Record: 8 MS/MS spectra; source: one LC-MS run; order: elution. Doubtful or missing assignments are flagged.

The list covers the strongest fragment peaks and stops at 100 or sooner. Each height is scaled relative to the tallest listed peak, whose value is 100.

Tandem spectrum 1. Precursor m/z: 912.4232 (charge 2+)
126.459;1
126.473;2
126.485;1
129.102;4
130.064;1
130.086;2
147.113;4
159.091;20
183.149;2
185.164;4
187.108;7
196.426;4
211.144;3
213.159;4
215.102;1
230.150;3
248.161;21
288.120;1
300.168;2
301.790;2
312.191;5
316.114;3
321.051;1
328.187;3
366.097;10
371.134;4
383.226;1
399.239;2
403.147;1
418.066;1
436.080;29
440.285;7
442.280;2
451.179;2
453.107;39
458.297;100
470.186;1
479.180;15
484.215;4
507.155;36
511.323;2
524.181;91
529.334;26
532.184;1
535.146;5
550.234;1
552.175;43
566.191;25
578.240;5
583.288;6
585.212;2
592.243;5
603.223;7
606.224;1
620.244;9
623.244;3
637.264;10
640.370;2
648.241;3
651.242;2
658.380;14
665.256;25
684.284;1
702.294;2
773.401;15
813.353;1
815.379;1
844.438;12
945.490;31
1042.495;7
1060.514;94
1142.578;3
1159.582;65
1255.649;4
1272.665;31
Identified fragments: y1 at 147.113, y2 at 248.161, y4 at 458.297, y5 at 529.334, y6 at 658.380, y7 at 773.401, y8 at 844.438, y9 at 945.490, y10 at 1060.514, y11 at 1159.582, y12 at 1272.665, b3 at 453.107, b4 at 552.175, b5 at 665.256, y1-H2O at 129.102, y1-NH3 at 130.086, y2-H2O at 230.150, y4-H2O at 440.285, y5-H2O at 511.323, y6-H2O at 640.370, y10-H2O at 1042.495, y12-NH3 at 1255.649, a4 at 524.181, a5 at 637.264, internal PL-CO at 183.149, internal VL-CO at 185.164, internal DV-CO at 187.108, internal PL at 211.144, internal VL at 213.159, internal DV at 215.102, internal DTA at 288.120, internal PLT at 312.191, internal ADE at 316.114, internal DVL at 328.187, internal C[Trioxidation]DV at 366.097, internal APLT at 383.226, internal DTAD at 403.147, internal C[Trioxidation]DVL at 479.180, immonium W at 159.091
Top hit: WC[Trioxidation]DVLVDTADEAPLTK [0.90]
Elemental formula: C78H122N18O30S; Monoisotopic mass: 1822.8295 Da

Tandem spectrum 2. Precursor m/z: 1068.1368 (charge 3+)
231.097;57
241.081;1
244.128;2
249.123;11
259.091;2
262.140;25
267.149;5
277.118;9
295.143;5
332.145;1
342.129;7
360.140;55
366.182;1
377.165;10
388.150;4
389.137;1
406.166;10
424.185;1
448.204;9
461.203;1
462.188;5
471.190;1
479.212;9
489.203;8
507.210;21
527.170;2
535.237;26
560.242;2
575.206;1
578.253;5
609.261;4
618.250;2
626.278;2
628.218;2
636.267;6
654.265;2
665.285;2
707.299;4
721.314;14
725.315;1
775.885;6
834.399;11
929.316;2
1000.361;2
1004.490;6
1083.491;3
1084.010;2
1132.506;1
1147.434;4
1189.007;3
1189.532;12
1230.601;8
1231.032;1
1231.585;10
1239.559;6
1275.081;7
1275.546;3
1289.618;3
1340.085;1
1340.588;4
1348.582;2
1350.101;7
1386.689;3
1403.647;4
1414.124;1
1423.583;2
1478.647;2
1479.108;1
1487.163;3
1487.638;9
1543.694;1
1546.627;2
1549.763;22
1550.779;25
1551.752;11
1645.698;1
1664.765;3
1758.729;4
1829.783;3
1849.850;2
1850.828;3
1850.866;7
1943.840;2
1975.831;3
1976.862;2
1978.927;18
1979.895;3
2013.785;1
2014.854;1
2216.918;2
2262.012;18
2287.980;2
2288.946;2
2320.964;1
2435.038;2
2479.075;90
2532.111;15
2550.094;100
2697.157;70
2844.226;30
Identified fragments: y2 at 262.140, y3 at 377.165, y4 at 448.204, y5 at 535.237, y6 at 721.314, y7 at 834.399, y9 at 1004.490, y11 at 1230.601, y12 at 1386.689, y13 at 1549.763, y14 at 1664.765, y15 at 1850.866, y17 at 1978.927, y20 at 2262.012, y21^2 at 1189.007, y22^2 at 1239.559, y23^2 at 1275.081, y24^2 at 1348.582, b2 at 231.097, b3 at 360.140, b4 at 507.210, b5 at 654.265, b6 at 725.315, y2-H2O at 244.128, y22-NH3^2 at 1231.032, y23-NH3 at 2532.111, y24-NH3^2 at 1340.085, b3-H2O at 342.129, b4-H2O at 489.203, b5-H2O at 636.267, b6-H2O at 707.299, a3 at 332.145, a4 at 479.212, a5 at 626.278, internal EE-H2O at 241.081, internal EF-CO at 249.123, internal EE at 259.091, internal FF-CO at 267.149, internal EF at 277.118, internal FF at 295.143, internal FFA at 366.182, internal EFF at 424.185, y24-NH3^2+i at 1340.588, y13+i at 1550.779
Top hit: TEEFFATDD[Dehydrated]GEGAWDYRPEGILWSADDK [0.65]; else TEEFFATD[Dehydrated]DGEGAWDYRPEGILWSADDK [0.15]; else TEEFFATDDGE[Dehydrated]GAWDYRPEGILWSADDK [0.10]
Same sequence; the site is what is uncertain.

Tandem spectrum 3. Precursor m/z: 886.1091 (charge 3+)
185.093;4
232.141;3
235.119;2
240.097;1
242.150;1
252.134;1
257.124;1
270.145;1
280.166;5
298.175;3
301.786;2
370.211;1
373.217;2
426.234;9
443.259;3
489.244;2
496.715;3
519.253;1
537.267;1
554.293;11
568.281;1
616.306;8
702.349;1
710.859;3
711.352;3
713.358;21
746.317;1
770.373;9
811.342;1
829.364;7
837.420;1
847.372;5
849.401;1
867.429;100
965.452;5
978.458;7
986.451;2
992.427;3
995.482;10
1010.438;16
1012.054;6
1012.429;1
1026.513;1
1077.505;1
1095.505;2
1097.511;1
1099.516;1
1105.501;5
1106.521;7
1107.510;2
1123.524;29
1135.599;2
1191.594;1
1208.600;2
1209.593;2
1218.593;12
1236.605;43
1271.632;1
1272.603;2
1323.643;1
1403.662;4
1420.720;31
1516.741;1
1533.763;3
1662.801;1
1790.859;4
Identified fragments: y2 at 232.141, y5 at 519.253, y6 at 616.306, y7 at 713.358, y8 at 770.373, y9 at 867.429, y10 at 995.482, y14 at 1420.720, b2 at 235.119, b6 at 746.317, b7 at 847.372, b8 at 1010.438, b9 at 1123.524, b10 at 1236.605, b13 at 1533.763, y10-NH3 at 978.458, y10-H2O^2 at 489.244, y11-NH3 at 1106.521, y14-NH3^2 at 702.349, b7-H2O at 829.364, b8-H2O at 992.427, b8-H2O^2 at 496.715, b9-H2O at 1105.501, b10-H2O at 1218.593, internal PS at 185.093, internal LQ at 242.150, internal PGP at 252.134, internal QQ at 257.124, internal LPS-H2O at 280.166, internal LPS at 298.175, internal LQQ at 370.211, internal PSLQ at 426.234, internal PSLQQ at 554.293
Top hit: HPWD[Dehydrated]DITYLLPSLQQPGPPGTEGR [0.40]; else HPWDD[Dehydrated]ITYLLPSLQQPGPPGTEGR [0.40]
Same sequence; the site is what is uncertain.

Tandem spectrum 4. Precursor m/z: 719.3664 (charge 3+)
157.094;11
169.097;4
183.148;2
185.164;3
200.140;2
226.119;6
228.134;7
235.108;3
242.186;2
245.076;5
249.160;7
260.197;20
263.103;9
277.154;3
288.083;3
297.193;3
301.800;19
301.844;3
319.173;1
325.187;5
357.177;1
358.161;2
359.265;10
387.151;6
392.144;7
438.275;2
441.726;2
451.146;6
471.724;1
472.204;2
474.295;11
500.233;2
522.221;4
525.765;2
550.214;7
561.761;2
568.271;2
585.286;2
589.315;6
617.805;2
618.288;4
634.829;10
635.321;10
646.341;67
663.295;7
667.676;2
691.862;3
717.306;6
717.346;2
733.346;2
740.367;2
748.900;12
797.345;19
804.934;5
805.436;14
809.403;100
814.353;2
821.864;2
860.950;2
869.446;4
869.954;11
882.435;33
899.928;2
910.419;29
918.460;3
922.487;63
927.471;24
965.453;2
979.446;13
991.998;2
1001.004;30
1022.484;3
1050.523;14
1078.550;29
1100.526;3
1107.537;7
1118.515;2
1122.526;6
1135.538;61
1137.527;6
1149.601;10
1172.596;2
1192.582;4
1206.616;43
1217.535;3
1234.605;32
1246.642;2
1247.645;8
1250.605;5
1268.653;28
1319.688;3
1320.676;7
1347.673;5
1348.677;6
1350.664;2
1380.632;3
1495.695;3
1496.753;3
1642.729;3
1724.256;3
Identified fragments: y2 at 260.197, y3 at 359.265, y4 at 474.295, y5 at 589.315, y6 at 646.341, y7 at 809.403, y8 at 922.487, y11 at 1149.601, y16^2 at 869.446, b7 at 797.345, b8 at 910.419, b11 at 1135.538, b12 at 1234.605, b13 at 1347.673, y2-H2O at 242.186, y16-NH3^2 at 860.950, y17-NH3^2 at 918.460, y18-NH3^2 at 991.998, b11-NH3 at 1118.515, a8 at 882.435, a11 at 1107.537, a12 at 1206.616, a13 at 1319.688, p^2 at 1078.550, internal PA at 169.097, internal LN-CO at 200.140, internal PAG at 226.119, internal LN at 228.134, internal FD-CO at 235.108, internal LY-CO at 249.160, internal FD at 263.103, internal LY at 277.154, internal GDD at 288.083, internal NLP at 325.187, internal GDDV at 387.151, internal YGDD at 451.146, b13+i at 1348.677
Top hit: GVFDELNLPAGVLYGDDVLK, carrying a sodium ion in place of a proton (+21.982 Da) at an undetermined site [0.90]

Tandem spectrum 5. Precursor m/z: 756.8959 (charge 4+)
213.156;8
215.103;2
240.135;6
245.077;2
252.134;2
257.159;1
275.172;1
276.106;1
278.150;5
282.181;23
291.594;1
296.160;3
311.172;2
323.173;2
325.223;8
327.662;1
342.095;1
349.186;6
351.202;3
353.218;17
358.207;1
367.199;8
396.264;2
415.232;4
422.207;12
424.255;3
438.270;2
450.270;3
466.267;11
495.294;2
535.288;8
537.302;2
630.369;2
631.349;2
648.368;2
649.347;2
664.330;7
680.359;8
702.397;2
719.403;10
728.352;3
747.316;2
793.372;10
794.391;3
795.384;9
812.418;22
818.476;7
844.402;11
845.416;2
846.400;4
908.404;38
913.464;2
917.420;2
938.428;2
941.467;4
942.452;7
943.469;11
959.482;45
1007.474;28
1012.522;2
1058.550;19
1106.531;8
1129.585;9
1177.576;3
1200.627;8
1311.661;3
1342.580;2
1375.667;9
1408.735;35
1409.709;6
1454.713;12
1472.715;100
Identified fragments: y2 at 275.172, y3 at 422.207, y4 at 535.288, y5 at 664.330, y6 at 793.372, y7 at 908.404, y8 at 1007.474, y9 at 1106.531, y10 at 1177.576, y12 at 1375.667, y13 at 1472.715, b2 at 213.156, b8 at 812.418, b9 at 959.482, b10 at 1058.550, b11 at 1129.585, b12 at 1200.627, y2-H2O at 257.159, y3-CH4SO at 358.207, y7-CH4SO at 844.402, y8-CH4SO at 943.469, y13-CH4SO at 1408.735, y13-H2O at 1454.713, y13-NH3^2 at 728.352, y25-H2O^2 at 1311.661, b4-H2O at 367.199, b8-H2O at 794.391, b8-NH3 at 795.384, b9-H2O at 941.467, b9-NH3 at 942.452, internal VD at 215.103, internal AAP at 240.135, internal DE at 245.077, internal PPT-H2O at 278.150, internal PAL at 282.181, internal PPT at 296.160, internal AAPA at 311.172, internal APAL at 353.218, internal PALAP at 450.270, internal PPTAV at 466.267
Top hit: LVGN[Deamidated]NALEFVAAPALAPPTAVVDEELM[Oxidation]QK [0.50]; else LVGNN[Deamidated]ALEFVAAPALAPPTAVVDEELM[Oxidation]QK [0.45]
Same sequence; the site is what is uncertain.

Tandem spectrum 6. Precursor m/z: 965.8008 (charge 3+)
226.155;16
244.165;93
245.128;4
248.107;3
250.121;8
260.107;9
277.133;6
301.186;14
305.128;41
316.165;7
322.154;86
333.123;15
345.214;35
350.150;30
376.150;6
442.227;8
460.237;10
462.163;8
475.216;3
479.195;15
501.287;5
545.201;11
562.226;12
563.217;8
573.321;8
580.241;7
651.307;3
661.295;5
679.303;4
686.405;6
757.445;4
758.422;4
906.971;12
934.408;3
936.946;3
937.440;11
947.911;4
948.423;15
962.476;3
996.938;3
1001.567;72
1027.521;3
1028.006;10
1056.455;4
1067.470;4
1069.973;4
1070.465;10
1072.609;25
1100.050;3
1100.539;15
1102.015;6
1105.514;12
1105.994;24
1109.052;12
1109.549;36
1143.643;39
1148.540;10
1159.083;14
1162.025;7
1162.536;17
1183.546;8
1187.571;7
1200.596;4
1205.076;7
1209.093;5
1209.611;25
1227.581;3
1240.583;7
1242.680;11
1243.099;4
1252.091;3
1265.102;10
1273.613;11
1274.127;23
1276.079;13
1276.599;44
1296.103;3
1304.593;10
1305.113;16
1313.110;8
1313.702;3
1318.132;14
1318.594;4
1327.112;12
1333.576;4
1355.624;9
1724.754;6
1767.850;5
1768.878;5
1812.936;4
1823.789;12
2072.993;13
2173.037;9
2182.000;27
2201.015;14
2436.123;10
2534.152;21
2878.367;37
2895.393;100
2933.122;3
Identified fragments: no assignments
Top hit: no reliable match

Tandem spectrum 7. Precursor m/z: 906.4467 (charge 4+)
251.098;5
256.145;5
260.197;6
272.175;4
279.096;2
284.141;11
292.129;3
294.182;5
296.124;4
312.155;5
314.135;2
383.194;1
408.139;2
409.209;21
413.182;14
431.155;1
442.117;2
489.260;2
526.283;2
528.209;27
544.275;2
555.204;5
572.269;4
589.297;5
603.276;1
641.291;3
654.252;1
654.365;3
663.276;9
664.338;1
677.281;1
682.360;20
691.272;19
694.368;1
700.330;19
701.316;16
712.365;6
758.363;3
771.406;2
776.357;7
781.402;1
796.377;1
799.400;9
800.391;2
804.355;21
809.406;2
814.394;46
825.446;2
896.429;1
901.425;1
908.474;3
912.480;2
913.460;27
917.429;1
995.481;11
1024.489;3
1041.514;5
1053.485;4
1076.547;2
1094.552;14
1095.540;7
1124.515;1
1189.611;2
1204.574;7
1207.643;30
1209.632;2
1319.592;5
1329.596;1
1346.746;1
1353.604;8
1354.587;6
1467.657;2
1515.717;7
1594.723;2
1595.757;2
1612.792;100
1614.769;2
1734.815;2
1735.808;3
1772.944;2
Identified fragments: y2 at 260.197, y4 at 489.260, y6 at 701.316, y7 at 814.394, y8 at 913.460, y9 at 1041.514, y10 at 1204.574, y11 at 1319.592, y13 at 1515.717, y13^2 at 758.363, y14 at 1612.792, b6 at 682.360, b9 at 995.481, b10 at 1094.552, b11 at 1207.643, b15 at 1734.815, y7-H2O at 796.377, y8-NH3 at 896.429, y9-NH3 at 1024.489, y14-NH3 at 1595.757, b6-H2O at 664.338, b10-H2O at 1076.547, b11-H2O at 1189.611, a2 at 272.175, internal PW-CO at 256.145, internal DY at 279.096, internal PW at 284.141, internal YQ at 292.129, internal PPV at 294.182, internal PSE-H2O at 296.124, internal PVD at 312.155, internal PSE at 314.135, internal GPEV at 383.194, internal EDY at 408.139, internal PPVD at 409.209, internal PWE at 413.182, internal WED at 431.155, internal D[Dehydrated]DND at 442.117, internal PSEVL at 526.283, internal PWED at 528.209, internal PPVDY at 572.269, internal PVDYQ at 603.276, internal PWEDY at 691.272, internal PPVDYQ at 700.330, internal PWEDYI at 804.355, b15+i at 1735.808
Top hit: WIGPEVPSEVLPWEDYIPPVDYQVID[Dehydrated]DNDIK [0.40]; else WIGPEVPSEVLPWEDYIPPVDYQVIDD[Dehydrated]NDIK [0.40]; else WIGPEVPSEVLPWEDYIPPVDYQVIDDND[Dehydrated]IK [0.10]
Same sequence; the site is what is uncertain.

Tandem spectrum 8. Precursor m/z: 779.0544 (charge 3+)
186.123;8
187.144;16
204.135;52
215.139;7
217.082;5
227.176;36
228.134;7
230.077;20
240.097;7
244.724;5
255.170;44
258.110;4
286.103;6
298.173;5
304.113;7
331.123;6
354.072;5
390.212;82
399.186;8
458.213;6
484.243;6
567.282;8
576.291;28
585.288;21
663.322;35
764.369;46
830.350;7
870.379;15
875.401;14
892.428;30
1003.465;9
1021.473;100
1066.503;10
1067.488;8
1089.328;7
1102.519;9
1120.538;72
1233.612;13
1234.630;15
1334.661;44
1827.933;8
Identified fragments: y2 at 204.135, y3 at 390.212, y4 at 576.291, y5 at 663.322, y6 at 764.369, y7 at 892.428, y8 at 1021.473, y9 at 1120.538, y10 at 1233.612, y11 at 1334.661, b2 at 255.170, b4 at 484.243, b5 at 585.288, b10 at 1102.519, y2-H2O at 186.123, y7-NH3 at 875.401, y8-H2O at 1003.465, b5-H2O at 567.282, b8-H2O at 870.379, a2 at 227.176, internal TL-CO at 187.144, internal TL at 215.139, internal DT at 217.082, internal IN at 228.134, internal ND at 230.077, internal DTS-H2O at 286.103, internal DTS at 304.113, internal NDT at 331.123
Top hit: [Formyl]-LINDTSDTLTLVEQTSWWGK [0.70]

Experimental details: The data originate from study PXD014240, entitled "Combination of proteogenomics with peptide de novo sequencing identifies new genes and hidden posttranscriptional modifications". The sample analysed here came from Sordaria macrospora. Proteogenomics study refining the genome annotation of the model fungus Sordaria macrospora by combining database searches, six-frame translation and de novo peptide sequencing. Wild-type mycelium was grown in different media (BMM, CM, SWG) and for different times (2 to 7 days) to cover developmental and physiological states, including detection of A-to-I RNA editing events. Sample details: strain: R19027 (wild type); genotype: wild type; genome: PRJNA391581; material: mycelium; time: 7 days; medium: BMM liquid medium; method: trypsin digestion, pH 8. Digestion protease: trypsin.